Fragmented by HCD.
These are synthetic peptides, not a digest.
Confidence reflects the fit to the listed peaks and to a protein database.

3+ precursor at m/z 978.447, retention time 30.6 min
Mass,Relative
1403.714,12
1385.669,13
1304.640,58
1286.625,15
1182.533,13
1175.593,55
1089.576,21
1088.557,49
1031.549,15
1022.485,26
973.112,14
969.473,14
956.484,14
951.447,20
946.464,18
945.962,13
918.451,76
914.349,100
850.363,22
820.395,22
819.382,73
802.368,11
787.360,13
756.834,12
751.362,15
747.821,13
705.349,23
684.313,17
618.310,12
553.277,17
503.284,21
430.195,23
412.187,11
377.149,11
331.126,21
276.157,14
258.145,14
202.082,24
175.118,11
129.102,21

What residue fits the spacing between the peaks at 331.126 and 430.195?
The match is valine (V): gap 99.069, residue mass 99.068.

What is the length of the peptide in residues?
Residue count: 27.

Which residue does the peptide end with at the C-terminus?
K (lysine).

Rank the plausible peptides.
{"NSEVKYTEAC(cam)SSSSVESGIVNSDNIEK": "firm"}

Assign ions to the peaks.
- 276.157: y2
- 503.284: y4
- 618.310: y5
- 705.349: y6
- 819.382: y7
- 918.451: y8
- 1031.549: y9
- 1088.557: y10
- 1175.593: y11
- 1304.640: y12
- 1403.714: y13
- 202.082: b2
- 331.126: b3
- 430.195: b4
- 951.447: b8
- 1022.485: b9
- 1182.533: b10
- 129.102: y1-H2O
- 258.145: y2-H2O
- 802.368: y7-NH3
- 1286.625: y12-H2O
- 1385.669: y13-H2O
- 412.187: b4-H2O